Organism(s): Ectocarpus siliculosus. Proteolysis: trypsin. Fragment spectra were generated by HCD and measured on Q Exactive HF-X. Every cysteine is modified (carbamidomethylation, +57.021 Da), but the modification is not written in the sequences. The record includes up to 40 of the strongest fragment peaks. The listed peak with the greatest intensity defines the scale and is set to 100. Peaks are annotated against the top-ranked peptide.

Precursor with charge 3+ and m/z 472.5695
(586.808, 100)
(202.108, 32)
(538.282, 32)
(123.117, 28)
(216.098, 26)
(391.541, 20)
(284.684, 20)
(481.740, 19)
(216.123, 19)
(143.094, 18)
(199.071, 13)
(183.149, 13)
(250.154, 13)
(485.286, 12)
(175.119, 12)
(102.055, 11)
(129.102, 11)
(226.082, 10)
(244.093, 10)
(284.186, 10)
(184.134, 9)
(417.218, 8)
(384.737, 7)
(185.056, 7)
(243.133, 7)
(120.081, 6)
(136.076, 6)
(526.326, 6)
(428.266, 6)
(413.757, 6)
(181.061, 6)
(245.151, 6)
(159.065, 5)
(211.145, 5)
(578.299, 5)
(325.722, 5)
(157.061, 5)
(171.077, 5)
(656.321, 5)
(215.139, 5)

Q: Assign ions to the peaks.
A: 175.12 = y1 +R; 417.22 = y6^2+; 481.74 = y7^2+ +E; 538.28 = y8^2+ +L; 586.81 = y9^2+ +P; 391.54 = y9^3+; 244.09 = b2 +NE; 578.30 = y9-NH3^2+; 226.08 = b2-H2O; 216.10 = a2; 183.15 = internal-PL-CO; 211.15 = internal-PL; 215.14 = internal-LE-CO; 243.13 = internal-LE; 102.06 = Imm-E

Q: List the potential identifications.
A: NEPLEEMLRER
Confidence: confident